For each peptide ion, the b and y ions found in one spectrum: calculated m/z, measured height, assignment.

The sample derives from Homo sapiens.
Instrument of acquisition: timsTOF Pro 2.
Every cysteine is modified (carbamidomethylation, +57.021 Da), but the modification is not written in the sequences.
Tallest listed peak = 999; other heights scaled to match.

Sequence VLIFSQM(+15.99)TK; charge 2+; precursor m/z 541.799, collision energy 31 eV
395.196 255 y3
523.254 194 y4
610.286 241 y5
757.355 999 y6
835.438 255 b7
870.439 80 y7
983.523 191 y8

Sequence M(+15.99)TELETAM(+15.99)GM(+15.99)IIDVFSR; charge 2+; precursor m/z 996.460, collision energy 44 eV
262.151 360 y2
378.133 922 b3
409.219 727 y3
491.217 987 b4
508.288 526 y4
620.260 715 b5
623.315 698 y5
721.307 532 b6
736.399 775 y6
792.344 727 b7
849.483 449 y7
939.380 709 b8
996.518 999 y8
1053.540 473 y9
1143.437 337 b10
1200.575 467 y10
1256.521 408 b11
1271.612 828 y11
1372.660 461 y12
1484.632 615 b13
1501.703 414 y13

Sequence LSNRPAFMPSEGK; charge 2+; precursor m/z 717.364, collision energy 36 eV
204.134 541 y2
315.166 429 b3
471.267 702 b4
517.262 999 y5
639.357 239 b6
648.302 419 y6
786.426 166 b7
917.466 741 b8
963.460 253 y9
1014.519 443 b9
1101.551 526 b10
1230.594 234 b11
1287.615 292 b12

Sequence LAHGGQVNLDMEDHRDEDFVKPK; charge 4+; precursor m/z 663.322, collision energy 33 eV
244.166 999 y2
282.648 809 b6 2+
322.187 400 b3
332.182 602 b7 2+
372.261 674 y3
379.209 729 b4
389.204 579 b8 2+
436.230 309 b5
445.746 619 b9 2+
503.259 119 b10 2+
564.289 670 b6
567.301 662 y9 2+
618.397 555 y5
633.301 595 b12 2+
635.831 238 y10 2+
663.357 678 b7
693.344 424 y11 2+
757.865 551 y12 2+
777.400 824 b8
823.386 345 y13 2+
880.899 281 y14 2+
890.484 674 b9
937.441 864 y15 2+
994.463 488 y16 2+
1005.511 313 b10
1133.595 278 y9
1380.621 266 b13

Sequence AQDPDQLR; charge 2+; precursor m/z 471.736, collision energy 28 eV
288.203 116 y2
315.130 135 b3
412.183 105 b4
416.262 112 y3
531.289 113 y4
628.341 999 y5
743.368 601 y6
871.427 132 y7

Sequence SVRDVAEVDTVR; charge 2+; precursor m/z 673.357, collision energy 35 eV
458.236 790 b4
490.262 677 y4
557.304 816 b5
718.373 689 y6
757.384 664 b7
789.410 904 y7
856.452 828 b8
888.479 576 y8
971.479 474 b9
1003.505 999 y9

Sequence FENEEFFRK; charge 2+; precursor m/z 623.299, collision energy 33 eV
277.118 751 b2
391.161 999 b3
520.204 526 b4
597.351 811 y4
649.246 909 b5
726.393 496 y5
855.436 909 y6
969.479 458 y7
1098.521 977 y8